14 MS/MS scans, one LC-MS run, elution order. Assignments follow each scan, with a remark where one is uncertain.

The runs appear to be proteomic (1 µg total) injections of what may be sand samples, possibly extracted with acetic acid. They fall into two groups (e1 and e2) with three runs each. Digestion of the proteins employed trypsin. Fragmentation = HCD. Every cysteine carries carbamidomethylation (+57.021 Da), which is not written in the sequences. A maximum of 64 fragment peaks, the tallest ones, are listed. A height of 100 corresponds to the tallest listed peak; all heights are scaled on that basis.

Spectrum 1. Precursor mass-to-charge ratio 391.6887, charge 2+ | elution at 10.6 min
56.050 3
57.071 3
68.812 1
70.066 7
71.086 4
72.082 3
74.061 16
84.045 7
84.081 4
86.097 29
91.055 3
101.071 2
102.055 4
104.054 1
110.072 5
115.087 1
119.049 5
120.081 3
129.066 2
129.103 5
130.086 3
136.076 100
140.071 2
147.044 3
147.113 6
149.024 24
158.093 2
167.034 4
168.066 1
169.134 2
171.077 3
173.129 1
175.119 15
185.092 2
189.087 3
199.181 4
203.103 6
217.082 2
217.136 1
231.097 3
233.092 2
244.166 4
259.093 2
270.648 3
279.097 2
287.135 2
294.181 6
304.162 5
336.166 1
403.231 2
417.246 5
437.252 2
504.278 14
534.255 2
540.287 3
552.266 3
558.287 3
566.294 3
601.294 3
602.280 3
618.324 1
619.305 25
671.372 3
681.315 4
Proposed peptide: TGSNEFK
Confidence: 40%
Measured neutral mass: 781.363 Da
What each peak is: 74.061 is a1 | 84.045 is immonium E-H2O | 84.081 is immonium K-NH3 | 102.055 is immonium E | 120.081 is immonium F | 129.103 is y1-H2O | 130.086 is y1-NH3 | 147.113 is y1 | 294.181 is y2 | 681.315 is y6

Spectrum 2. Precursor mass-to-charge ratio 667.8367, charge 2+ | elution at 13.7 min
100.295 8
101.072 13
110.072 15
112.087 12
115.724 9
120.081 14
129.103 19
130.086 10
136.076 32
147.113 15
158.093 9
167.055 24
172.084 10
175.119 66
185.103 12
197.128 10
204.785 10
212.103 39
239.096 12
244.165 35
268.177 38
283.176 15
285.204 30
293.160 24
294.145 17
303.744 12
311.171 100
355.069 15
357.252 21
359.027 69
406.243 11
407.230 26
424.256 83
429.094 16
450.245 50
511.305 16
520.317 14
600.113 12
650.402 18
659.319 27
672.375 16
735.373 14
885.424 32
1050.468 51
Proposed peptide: KRPEQMDFQR
Confidence: 90%
Formula: C56H91N19O17S | Error: +2.1 ppm | Bonds covered: 4 of 9 | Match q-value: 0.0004 | Measured neutral mass: 1333.659 Da | Stretches of unproven order: K1-R2, P3-E4, Q5-D7, F8-Q9
What each peak is: 101.072 is immonium Q | 112.087 is immonium R-NH3 | 120.081 is immonium F | 158.093 is y1-NH3 | 175.119 is y1 | 268.177 is b2-NH3 | 285.204 is b2 | 450.245 is y3 | 511.305 is b4 | 659.319 is p-NH3++ | 885.424 is b7 | 1050.468 is y8

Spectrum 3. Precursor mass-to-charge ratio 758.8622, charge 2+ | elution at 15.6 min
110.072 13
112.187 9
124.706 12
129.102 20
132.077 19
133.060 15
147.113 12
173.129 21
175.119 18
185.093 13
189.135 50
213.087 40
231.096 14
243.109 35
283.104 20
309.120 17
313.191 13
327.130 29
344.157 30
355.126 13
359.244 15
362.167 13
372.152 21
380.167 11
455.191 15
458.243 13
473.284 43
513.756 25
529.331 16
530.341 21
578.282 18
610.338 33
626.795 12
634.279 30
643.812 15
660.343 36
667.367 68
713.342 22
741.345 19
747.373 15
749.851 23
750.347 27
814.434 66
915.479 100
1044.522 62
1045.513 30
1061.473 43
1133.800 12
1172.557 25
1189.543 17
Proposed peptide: no reliable match
Measured neutral mass: 1515.710 Da

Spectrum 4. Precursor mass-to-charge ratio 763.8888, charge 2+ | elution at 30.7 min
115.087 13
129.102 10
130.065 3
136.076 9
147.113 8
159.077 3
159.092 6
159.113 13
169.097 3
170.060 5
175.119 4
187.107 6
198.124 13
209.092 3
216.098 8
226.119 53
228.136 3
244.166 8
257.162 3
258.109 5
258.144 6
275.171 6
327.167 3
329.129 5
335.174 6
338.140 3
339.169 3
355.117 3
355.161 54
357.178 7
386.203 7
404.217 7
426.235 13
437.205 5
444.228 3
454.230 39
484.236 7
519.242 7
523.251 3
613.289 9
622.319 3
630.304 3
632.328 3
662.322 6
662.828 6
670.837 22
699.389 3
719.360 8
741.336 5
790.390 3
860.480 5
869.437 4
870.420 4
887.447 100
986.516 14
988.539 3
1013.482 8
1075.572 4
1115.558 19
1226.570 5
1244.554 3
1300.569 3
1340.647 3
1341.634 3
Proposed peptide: no confident match
Measured neutral mass: 1525.763 Da

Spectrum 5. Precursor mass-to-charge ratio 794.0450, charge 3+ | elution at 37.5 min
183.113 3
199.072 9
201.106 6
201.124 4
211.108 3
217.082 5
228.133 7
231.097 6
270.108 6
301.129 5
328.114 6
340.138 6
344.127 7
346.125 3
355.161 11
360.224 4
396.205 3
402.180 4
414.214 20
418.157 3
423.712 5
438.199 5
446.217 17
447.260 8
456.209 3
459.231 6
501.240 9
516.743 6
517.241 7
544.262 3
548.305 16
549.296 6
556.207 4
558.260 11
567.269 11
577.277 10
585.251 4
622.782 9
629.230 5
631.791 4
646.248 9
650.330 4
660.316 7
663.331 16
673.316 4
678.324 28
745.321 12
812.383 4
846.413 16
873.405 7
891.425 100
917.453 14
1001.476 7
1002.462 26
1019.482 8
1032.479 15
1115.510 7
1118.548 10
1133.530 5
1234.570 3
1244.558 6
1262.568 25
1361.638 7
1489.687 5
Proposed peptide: YLHYTPAADTEVQPMDTSNVK
Confidence: 99%
Formula: C104H158N26O36S | Error: +3.3 ppm | Bonds covered: 14 of 20 | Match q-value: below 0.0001 | Measured neutral mass: 2379.113 Da | Stretches of unproven order: Y1-H3, P6-A7, P14-M15, N19-K21
What each peak is: 199.072 is int DT-H2O | 217.082 is int DT | 228.133 is int VQ | 231.097 is int TE | 301.129 is int HY | 328.114 is int DTE-H2O | 344.127 is int PMD | 346.125 is int DTE | 355.161 is int PAAD | 360.224 is y3 | 396.205 is b3-H2O | 402.180 is int HYT | 414.214 is b3 | 418.157 is int DTSN | 423.712 is b7++ | 446.217 is y8++ | 447.260 is y4 | 456.209 is int PAADT | 459.231 is b8++ | 501.240 is y9-H2O++ | 516.743 is b9++ | 517.241 is b9++ M+1 | 548.305 is y5 | 558.260 is b10-H2O++ | 567.269 is b10++ | 577.277 is b4 | 585.251 is int PAADTE | 622.782 is b11-H2O++ | 631.791 is b11++ | 646.248 is int PMDTSN | 650.330 is a5 | 660.316 is b5-H2O | 663.331 is y6 | 678.324 is b5 | 846.413 is b7 | 891.425 is y8 | 917.453 is b8 | 1001.476 is y9-H2O | 1002.462 is y9-NH3 | 1019.482 is y9 | 1032.479 is b9 | 1115.510 is b10-H2O | 1118.548 is y10 | 1133.530 is b10 | 1234.570 is a11 | 1244.558 is b11-H2O | 1262.568 is b11 | 1361.638 is b12 | 1489.687 is b13

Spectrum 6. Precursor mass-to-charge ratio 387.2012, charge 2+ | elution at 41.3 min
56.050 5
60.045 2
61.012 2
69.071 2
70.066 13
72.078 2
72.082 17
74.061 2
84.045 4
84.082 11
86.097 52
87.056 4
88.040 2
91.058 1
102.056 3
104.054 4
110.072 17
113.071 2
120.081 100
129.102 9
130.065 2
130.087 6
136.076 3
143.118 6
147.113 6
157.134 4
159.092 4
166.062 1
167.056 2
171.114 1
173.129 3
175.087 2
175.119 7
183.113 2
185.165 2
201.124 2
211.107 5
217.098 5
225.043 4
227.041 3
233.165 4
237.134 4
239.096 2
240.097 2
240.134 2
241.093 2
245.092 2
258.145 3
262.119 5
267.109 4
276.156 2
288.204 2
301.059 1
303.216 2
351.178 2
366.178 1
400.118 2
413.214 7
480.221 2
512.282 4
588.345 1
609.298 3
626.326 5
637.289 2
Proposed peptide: not identified
Measured neutral mass: 772.388 Da

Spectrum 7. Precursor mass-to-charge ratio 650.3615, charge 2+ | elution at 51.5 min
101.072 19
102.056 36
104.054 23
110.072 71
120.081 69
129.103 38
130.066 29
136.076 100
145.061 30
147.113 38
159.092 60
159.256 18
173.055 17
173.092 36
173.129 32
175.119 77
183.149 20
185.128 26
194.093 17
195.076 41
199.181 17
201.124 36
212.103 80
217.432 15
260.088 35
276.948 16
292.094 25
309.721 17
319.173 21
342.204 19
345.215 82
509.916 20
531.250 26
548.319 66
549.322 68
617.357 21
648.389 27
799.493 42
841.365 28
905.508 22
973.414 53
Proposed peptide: unidentified
Measured neutral mass: 1298.708 Da

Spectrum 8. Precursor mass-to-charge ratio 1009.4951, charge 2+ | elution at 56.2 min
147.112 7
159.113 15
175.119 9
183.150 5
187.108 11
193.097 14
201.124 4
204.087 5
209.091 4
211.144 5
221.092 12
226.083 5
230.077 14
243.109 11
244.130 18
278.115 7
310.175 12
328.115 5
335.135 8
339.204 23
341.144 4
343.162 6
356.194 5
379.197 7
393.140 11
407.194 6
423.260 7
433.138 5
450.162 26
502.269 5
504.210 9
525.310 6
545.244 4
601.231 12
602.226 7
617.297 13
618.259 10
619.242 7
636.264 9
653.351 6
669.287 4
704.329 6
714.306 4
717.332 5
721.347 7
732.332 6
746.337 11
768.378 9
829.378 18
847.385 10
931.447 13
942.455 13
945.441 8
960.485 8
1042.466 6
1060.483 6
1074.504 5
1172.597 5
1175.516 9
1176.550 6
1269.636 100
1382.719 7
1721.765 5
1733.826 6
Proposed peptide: unassigned
Measured neutral mass: 2016.976 Da

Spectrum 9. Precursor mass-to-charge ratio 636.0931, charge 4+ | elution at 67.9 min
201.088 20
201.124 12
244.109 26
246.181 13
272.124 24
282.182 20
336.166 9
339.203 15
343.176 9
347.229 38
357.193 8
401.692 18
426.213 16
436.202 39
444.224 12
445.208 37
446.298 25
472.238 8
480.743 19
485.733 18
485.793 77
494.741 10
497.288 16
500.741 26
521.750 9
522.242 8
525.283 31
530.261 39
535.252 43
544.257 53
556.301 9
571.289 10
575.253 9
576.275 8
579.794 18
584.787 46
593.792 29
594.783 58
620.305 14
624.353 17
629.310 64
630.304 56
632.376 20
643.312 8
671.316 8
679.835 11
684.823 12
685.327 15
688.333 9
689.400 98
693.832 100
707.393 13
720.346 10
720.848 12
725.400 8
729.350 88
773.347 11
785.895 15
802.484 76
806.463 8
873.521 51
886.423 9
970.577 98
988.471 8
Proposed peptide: no peptide assigned
Measured neutral mass: 2540.343 Da

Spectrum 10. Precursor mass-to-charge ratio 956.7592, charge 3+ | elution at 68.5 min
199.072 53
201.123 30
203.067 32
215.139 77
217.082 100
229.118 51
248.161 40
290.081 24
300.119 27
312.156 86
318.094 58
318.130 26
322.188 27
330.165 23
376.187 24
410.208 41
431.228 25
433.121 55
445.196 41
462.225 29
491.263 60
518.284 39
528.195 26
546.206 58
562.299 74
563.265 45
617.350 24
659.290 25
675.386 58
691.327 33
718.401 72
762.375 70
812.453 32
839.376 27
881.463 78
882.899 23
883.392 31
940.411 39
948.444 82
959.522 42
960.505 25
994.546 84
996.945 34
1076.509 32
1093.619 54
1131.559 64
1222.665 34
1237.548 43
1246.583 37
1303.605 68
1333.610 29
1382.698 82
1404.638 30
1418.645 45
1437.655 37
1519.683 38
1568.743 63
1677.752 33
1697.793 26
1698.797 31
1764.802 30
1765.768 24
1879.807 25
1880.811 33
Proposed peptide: no reliable match
Measured neutral mass: 2867.256 Da
Some peaks fit a peptide that may have been co-isolated: TSELVYNQESEWAEQQWAQTGEEK, 3+, precursor 957.43. Ions: 318.130 is b3 | 563.265 is y5 | 691.327 is y6 | 948.444 is y8 | 1333.610 is y11 | 1404.638 is y12

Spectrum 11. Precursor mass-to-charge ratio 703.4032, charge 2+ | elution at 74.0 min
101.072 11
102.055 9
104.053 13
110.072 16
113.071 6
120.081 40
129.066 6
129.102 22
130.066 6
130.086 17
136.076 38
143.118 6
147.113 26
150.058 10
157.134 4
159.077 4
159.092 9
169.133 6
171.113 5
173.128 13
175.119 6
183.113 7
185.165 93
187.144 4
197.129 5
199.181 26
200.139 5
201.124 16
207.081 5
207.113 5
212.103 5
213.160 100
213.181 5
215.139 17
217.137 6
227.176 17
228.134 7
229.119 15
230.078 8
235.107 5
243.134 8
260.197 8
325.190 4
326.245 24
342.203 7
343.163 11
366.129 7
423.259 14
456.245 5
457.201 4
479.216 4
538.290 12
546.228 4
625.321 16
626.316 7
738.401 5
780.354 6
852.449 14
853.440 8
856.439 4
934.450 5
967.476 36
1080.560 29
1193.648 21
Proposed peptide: unknown
Measured neutral mass: 1404.792 Da

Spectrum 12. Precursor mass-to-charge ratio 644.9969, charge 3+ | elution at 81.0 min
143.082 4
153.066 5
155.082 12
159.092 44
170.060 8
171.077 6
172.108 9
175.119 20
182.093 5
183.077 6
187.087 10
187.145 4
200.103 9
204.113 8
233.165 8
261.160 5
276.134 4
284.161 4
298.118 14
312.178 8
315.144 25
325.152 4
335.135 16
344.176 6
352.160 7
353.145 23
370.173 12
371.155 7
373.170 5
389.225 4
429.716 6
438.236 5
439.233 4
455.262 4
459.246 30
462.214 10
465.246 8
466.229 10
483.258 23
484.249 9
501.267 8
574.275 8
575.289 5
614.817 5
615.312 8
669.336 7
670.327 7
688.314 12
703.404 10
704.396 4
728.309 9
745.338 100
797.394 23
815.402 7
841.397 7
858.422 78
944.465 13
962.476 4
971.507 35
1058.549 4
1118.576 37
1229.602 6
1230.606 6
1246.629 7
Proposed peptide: QASTIWQFLLGNDFHR
Confidence: 99%
Formula: C89H129N25O24 | Error: +2.4 ppm | Bonds covered: 12 of 15 | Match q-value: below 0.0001 | Measured neutral mass: 1931.969 Da | Stretches of unproven order: Q1-A2, S3-I5
What each peak is: 159.092 is immonium W | 172.108 is a2 | 175.119 is y1 | 182.093 is b2-H2O | 183.077 is b2-NH3 | 200.103 is b2 | 233.165 is int FL-CO | 261.160 is int FL | 276.134 is int QF | 312.178 is y2 | 315.144 is int WQ | 370.173 is b4-H2O | 371.155 is b4-NH3 | 373.170 is y6++ | 429.716 is y7++ | 459.246 is y3 | 462.214 is int WQF | 483.258 is b5-H2O | 501.267 is b5 | 574.275 is y4 | 614.817 is y10-H2O++ | 615.312 is y10-NH3++ | 669.336 is b6-H2O | 670.327 is b6-NH3 | 688.314 is y5 | 728.309 is y6-NH3 | 745.338 is y6 | 797.394 is b7-H2O | 815.402 is b7 | 841.397 is y7-NH3 | 858.422 is y7 | 944.465 is b8-H2O | 962.476 is b8 | 971.507 is y8 | 1118.576 is y9 | 1229.602 is y10-NH3 | 1230.606 is y10-NH3 M+1 | 1246.629 is y10

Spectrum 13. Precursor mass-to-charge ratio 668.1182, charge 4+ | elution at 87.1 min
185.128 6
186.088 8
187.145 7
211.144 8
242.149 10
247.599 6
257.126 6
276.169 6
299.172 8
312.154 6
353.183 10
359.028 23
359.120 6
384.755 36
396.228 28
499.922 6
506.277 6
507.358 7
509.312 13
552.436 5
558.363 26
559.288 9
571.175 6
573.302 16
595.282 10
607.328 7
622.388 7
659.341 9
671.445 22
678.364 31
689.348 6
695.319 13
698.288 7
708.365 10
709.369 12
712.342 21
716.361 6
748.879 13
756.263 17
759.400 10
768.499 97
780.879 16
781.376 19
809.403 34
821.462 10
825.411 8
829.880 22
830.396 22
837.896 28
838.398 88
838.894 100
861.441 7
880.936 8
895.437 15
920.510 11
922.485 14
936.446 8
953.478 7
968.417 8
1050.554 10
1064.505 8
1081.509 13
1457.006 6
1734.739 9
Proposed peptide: none found
Measured neutral mass: 2668.444 Da

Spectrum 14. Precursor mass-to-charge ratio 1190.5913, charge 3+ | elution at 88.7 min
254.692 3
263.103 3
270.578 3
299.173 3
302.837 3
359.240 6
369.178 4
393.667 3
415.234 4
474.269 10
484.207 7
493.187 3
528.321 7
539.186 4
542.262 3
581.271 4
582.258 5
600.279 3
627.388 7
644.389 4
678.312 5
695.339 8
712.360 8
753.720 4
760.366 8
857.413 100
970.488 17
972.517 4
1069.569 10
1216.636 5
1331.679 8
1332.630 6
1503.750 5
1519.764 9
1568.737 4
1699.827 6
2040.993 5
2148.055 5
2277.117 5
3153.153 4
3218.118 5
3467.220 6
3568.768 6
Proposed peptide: unidentified
Measured neutral mass: 3568.752 Da